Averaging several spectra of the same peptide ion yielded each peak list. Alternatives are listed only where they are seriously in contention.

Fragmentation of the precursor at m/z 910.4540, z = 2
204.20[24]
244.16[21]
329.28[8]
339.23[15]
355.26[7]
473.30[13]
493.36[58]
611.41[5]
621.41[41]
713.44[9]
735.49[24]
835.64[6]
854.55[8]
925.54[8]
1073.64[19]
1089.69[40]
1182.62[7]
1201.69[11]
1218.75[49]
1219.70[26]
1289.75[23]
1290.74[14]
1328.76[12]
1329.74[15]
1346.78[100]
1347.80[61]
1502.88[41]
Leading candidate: MWGVGAEQGGILQTSTGK
Reliability: 90%
Not ruled out: none found
Chemical formula: C78H126N22O26S | Calculated monoisotopic mass: 1818.8934 Da | Backbone bonds with an ion: 8 of 17 | Residues whose order the peaks leave open: M1-W2, G3-V4, Q8-L12, T14-T16, G17-K18
Interpreted peaks:
  204.20 y2
  493.36 y5
  621.41 y6
  1089.69 y11
  1218.75 y12
  1289.75 y13
  1346.78 y14
  1502.88 y16
  1201.69 y12-NH3
  1328.76 y14-H2O
  1329.74 y14-NH3
  713.44 b7-H2O
  1182.62 b12-NH3
  1219.70 y12 iso1
  1290.74 y13 iso1
  1347.80 y14 iso1

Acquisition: Organism: Zea mays. Fragmentation method: HCD. MS2 resolution: low (0.5 m/z tolerance).